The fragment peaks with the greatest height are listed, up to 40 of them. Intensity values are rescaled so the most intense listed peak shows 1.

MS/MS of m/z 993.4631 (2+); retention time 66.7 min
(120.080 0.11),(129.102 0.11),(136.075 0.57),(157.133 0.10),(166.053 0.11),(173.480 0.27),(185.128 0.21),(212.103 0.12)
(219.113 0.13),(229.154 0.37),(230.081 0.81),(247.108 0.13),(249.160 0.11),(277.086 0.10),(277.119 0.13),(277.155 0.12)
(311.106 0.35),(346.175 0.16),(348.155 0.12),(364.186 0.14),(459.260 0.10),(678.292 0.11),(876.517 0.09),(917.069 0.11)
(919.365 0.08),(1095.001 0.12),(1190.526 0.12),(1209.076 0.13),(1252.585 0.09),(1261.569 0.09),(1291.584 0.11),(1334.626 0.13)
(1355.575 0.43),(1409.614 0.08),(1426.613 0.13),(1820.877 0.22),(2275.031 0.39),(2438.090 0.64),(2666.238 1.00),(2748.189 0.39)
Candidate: ALVFEAPNQEKVSDYEM[Oxidation] 0.90
Mods: oxidation on M17
Backbone bonds with an ion: 4 of 16
Protein: Proliferating cell nuclear antigen (PCNA, P12004)
Taxon: Homo sapiens
Measured neutral mass: 1984.912 Da
Residues the ladder does not order: A1-L2, V3-E5, P7-E16
Peak labels:
120.080 F immonium
136.075 Y immonium
157.133 a2
166.053 y1
185.128 b2
277.086 y2-H2O
348.155 internal FEA
678.292 y11(2+)
1291.584 y11-CH4SO
1355.575 y11
1426.613 y12
1820.877 b16

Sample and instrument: The sample comes from Homo sapiens. Experimental condition: run type: fraction series; strain: SK-N-MC expressing HLA-A*02:01; material: cells; health: Ewing sarcoma; treatment: untreated; extract: HLA class I peptides (bb7.2 immunoprecipitation); fraction: 4. No enzymatic digestion preceded the measurement of these peptides. Mass spectrometer used: Orbitrap Fusion.